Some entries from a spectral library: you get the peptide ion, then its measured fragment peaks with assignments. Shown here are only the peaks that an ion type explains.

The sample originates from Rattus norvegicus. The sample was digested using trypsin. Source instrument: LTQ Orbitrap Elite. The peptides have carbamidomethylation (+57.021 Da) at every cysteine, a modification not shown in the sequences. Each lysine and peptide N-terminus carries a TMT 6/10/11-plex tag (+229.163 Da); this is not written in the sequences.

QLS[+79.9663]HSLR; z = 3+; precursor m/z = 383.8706
<pre>
mz: 110.07; y: 723; id: imm(H)
mz: 158.09; y: 128; id: y1-NH3+
mz: 173.13; y: 154; id: int SL-CO
mz: 175.12; y: 477; id: y1+
mz: 201.12; y: 117; id: int SL
mz: 230.17; y: 476; id: tag ion
mz: 256.65; y: 102; id: y4++
mz: 288.20; y: 238; id: y2+
mz: 330.23; y: 304; id: a1+
mz: 351.21; y: 678; id: precursor-H3PO4+++
mz: 357.23; y: 105; id: y3-H2O+
mz: 358.23; y: 799; id: b1+
mz: 375.24; y: 999; id: y3+
mz: 443.32; y: 83; id: a2+
mz: 471.31; y: 196; id: b2+
mz: 512.29; y: 200; id: y4+
mz: 540.33; y: 250; id: b3-H3PO4+
mz: 581.32; y: 238; id: y5-H3PO4+
mz: 694.41; y: 82; id: y6-H3PO4+
</pre>
Probability: 99%

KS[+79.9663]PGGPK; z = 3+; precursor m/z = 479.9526
<pre>
mz: 230.17; y: 627; id: tag ion
mz: 294.22; y: 197; id: b1++
mz: 328.73; y: 999; id: b2-H3PO4++
mz: 376.28; y: 154; id: y1+
mz: 377.72; y: 160; id: b2++
mz: 447.29; y: 850; id: precursor-H3PO4+++
mz: 473.33; y: 129; id: y2+
mz: 530.35; y: 142; id: y3+
mz: 587.37; y: 128; id: y4+
mz: 656.45; y: 71; id: b2-H3PO4+
mz: 684.42; y: 503; id: y5+
</pre>
Probability: 99%

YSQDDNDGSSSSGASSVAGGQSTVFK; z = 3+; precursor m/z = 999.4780
<pre>
mz: 186.09; y: 101; id: int GQ
mz: 216.10; y: 83; id: int SQ
mz: 230.17; y: 437; id: tag ion
mz: 376.28; y: 574; id: y1+
mz: 393.23; y: 147; id: b1+
mz: 480.27; y: 95; id: b2+
mz: 523.34; y: 999; id: y2+
mz: 608.32; y: 197; id: b3+
mz: 622.41; y: 338; id: y3+
mz: 723.35; y: 265; id: b4+
mz: 723.46; y: 280; id: y4+
mz: 810.49; y: 427; id: y5+
mz: 838.38; y: 331; id: b5+
mz: 938.55; y: 105; id: y6+
mz: 952.42; y: 197; id: b6+
mz: 995.57; y: 203; id: y7+
mz: 1052.59; y: 587; id: y8+
mz: 1067.45; y: 400; id: b7+
mz: 1123.63; y: 553; id: y9+
mz: 1124.47; y: 245; id: b8+
mz: 1211.50; y: 306; id: b9+
mz: 1280.52; y: 105; id: b10-H2O+
mz: 1298.53; y: 180; id: b10+
mz: 1396.76; y: 88; id: y12+
mz: 1529.61; y: 97; id: b13+
</pre>
Probability: 99%

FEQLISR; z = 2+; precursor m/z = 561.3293
<pre>
mz: 158.09; y: 132; id: y1-NH3+
mz: 175.12; y: 506; id: y1+
mz: 230.17; y: 999; id: tag ion
mz: 245.12; y: 239; id: y2-NH3+
mz: 377.24; y: 166; id: b1+
mz: 506.28; y: 224; id: b2+
mz: 616.38; y: 188; id: y5+
mz: 634.34; y: 672; id: b3+
mz: 719.43; y: 109; id: a4+
mz: 745.42; y: 129; id: y6+
mz: 747.42; y: 468; id: b4+
mz: 860.50; y: 163; id: b5+
</pre>
Probability: 99%

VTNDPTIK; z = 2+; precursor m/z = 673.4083
<pre>
mz: 230.17; y: 999; id: tag ion
mz: 301.24; y: 278; id: a1+
mz: 329.24; y: 360; id: b1+
mz: 376.28; y: 353; id: y1+
mz: 430.29; y: 98; id: b2+
mz: 489.36; y: 75; id: y2+
mz: 544.33; y: 47; id: b3+
mz: 659.36; y: 537; id: b4+
mz: 664.90; y: 77; id: precursor-NH3++
mz: 687.46; y: 772; id: y4+
mz: 857.46; y: 75; id: b6+
mz: 970.54; y: 45; id: b7+
mz: 1017.58; y: 124; id: y7+
</pre>
Probability: 99%